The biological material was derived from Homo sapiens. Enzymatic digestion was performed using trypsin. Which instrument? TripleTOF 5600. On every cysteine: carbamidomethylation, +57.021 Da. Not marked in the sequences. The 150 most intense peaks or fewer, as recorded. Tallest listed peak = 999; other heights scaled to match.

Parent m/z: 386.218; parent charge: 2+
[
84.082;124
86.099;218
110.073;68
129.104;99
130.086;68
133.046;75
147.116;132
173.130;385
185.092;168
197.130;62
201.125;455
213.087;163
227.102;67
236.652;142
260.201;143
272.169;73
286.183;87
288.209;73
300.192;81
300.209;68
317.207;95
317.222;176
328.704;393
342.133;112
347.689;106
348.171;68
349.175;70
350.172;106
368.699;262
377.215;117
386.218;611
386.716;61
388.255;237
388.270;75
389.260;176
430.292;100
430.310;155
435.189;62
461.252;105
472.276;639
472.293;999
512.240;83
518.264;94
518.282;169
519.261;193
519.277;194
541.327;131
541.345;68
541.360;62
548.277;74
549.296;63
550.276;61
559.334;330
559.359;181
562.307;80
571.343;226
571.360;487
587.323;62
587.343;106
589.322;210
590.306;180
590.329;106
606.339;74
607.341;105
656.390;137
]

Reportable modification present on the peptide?
None.

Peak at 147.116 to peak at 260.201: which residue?
The two peaks differ by 113.085; this matches leucine or isoleucine (L/I), residue mass 113.084.

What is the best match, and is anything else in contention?
DPELGLK
Match confidence: strong

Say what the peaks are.
147.116 = y1, 260.201 = y2, 317.222 = y3, 430.310 = y4, 559.334 = y5, 656.390 = y6, 328.704 = y6 2+, 213.087 = b2, 342.133 = b3, 512.240 = b5, 129.104 = y1-H2O, 130.086 = y1-NH3, 300.192 = y3-NH3, 541.327 = y5-H2O, 185.092 = a2, 377.215 = precursor-H2O 2+, 386.218 = precursor 2+, 84.082 = imm K-NH3, 86.099 = imm L/I

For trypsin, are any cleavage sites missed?
No missed sites.

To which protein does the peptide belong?
Elongation factor Tu, mitochondrial (TUFM, P49411), residues 231 to 237.

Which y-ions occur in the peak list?
y1, y2, y3, y4, y5 and y6.

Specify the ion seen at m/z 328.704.
The ion y6 2+ accounts for m/z 328.704: the last 6 residues (PELGLK), charge 2+.